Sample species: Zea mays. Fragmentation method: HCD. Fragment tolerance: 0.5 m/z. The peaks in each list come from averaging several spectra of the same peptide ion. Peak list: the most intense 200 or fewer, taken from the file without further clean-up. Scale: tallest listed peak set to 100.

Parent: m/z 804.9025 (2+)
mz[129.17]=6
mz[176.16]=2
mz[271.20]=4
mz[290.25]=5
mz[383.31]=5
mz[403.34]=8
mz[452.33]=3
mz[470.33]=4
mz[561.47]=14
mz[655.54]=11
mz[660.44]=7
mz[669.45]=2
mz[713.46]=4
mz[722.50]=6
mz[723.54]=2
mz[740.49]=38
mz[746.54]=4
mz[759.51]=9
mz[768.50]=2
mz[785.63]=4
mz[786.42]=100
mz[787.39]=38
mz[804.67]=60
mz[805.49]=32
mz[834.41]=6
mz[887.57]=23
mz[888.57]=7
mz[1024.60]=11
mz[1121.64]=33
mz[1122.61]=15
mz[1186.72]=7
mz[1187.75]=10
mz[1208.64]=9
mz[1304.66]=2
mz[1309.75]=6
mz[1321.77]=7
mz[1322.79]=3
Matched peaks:
403.34 y3
660.44 y6
759.51 y7
887.57 y9
1024.60 y10
1121.64 y11
561.47 y11++
1208.64 y12
1309.75 y13
655.54 y13++
740.49 y15++
722.50 b7
1321.77 b14
271.20 y2-NH3
383.31 b4-H2O
470.33 b5-H2O
1304.66 b14-NH3
723.54 b7 13C
888.57 y9 13C
1122.61 y11 13C
1322.79 b14 13C
Candidates, best first: {"EAVTSPHGAVAADDLR": 0.99}
Modified residues: none | Monoisotopic mass: 1607.7903 Da | Intensity explained: 44% | Order not fixed by the main ion series: A2-V3, G8-A9, A11-D13, L15-R16